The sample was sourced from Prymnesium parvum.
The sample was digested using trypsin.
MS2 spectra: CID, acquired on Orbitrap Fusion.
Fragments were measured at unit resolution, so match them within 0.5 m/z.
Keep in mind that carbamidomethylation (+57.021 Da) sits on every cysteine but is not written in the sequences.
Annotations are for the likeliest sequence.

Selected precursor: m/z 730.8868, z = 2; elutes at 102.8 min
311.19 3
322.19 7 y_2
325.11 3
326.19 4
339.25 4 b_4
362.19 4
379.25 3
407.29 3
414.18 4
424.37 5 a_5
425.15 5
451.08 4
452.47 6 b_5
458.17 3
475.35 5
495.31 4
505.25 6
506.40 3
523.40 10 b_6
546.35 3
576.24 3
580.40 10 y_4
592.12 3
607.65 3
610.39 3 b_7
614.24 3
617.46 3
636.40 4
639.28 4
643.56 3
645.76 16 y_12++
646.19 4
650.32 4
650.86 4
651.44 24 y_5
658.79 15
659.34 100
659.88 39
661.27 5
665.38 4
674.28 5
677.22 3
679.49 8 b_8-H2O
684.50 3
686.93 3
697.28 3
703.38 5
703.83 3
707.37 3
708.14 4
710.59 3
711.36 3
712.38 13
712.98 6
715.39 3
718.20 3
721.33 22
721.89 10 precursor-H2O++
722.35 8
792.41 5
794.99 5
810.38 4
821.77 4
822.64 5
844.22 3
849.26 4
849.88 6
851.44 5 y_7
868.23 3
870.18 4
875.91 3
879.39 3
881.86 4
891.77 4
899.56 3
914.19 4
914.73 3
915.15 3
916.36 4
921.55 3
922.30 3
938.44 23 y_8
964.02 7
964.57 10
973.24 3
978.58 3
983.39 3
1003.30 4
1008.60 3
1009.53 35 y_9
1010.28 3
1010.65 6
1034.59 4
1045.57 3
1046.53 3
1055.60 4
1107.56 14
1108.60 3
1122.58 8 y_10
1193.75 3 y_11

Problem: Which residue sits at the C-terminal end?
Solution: R = arginine.

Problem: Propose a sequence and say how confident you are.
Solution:
- LGPALASSLAEEFR 99%

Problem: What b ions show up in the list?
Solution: b4, b5, b6 and b7.

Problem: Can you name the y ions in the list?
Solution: y2, y4, y5, y7, y8, y9, y10, y11 and y12.

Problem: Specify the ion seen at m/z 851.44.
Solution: The peak at m/z 851.44 belongs to y_7, i.e. the last 7 residues (SLAEEFR), charge 1+.